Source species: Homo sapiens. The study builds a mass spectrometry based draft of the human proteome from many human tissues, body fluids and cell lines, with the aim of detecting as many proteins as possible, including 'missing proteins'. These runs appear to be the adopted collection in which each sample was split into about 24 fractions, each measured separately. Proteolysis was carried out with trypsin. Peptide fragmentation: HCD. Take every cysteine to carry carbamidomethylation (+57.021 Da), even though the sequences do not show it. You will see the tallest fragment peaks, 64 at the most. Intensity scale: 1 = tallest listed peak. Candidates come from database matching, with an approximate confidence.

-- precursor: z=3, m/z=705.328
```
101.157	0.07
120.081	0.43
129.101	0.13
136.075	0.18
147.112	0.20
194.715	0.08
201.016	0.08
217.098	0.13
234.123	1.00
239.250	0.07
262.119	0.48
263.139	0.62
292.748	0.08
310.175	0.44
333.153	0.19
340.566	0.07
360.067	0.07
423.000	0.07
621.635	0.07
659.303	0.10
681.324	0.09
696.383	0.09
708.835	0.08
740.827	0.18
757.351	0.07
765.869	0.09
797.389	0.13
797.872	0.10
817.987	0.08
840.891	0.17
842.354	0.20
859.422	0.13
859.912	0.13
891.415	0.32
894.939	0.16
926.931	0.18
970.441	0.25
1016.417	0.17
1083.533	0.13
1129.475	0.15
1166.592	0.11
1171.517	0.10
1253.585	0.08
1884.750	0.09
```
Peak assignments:
ion	m/z
y1 +K	147.112
y2 +Y	310.175
y8	842.354
y9 +K	970.441
y10 +I	1083.533
y12(2+) +SM(+15.99)	659.303
y13(2+) +Y	740.827
y15(2+) +SL	840.891
y16(2+) +T	891.415
y17(2+) +A	926.931
b2 +NF	262.119
b3 +A	333.153
b7	797.389
y1-H2O	129.101
y13-CH4SO(2+)	708.835
y17-CH4SO(2+)	894.939
a2	234.123
imm F	120.081
imm Y	136.075
Rank 1: NFATSLYSM(+15.99)IKGDTSGDYK - very high
PTMs: oxidation on M9
Calculated monoisotopic mass: 2112.9674 Da
From protein: Annexin A5 (ANXA5, P08758)
Location: 291-309
Observed mass: 2112.962 Da
Order not fixed by the main ion series: N1-F2, S5-L6, S8-M9, G12-D17